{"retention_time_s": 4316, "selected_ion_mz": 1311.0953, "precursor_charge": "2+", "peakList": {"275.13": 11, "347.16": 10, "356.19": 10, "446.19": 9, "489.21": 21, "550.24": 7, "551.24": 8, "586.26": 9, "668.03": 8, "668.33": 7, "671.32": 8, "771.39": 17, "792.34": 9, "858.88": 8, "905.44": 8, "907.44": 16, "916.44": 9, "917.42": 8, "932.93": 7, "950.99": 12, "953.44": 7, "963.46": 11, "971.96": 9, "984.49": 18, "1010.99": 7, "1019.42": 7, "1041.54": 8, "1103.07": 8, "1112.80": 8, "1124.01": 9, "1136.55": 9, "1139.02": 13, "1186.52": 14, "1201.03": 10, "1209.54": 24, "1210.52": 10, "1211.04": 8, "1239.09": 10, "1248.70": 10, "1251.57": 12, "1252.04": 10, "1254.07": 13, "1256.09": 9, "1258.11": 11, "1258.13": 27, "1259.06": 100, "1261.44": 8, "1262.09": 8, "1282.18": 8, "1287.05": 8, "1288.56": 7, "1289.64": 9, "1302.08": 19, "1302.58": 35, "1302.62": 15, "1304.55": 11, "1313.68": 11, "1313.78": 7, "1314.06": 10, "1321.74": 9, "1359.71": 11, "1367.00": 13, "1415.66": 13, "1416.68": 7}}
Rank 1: no confident match

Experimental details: The sample was taken from Adineta vaga. Proteins were cut into peptides with trypsin. The instrument used was timsTOF Pro.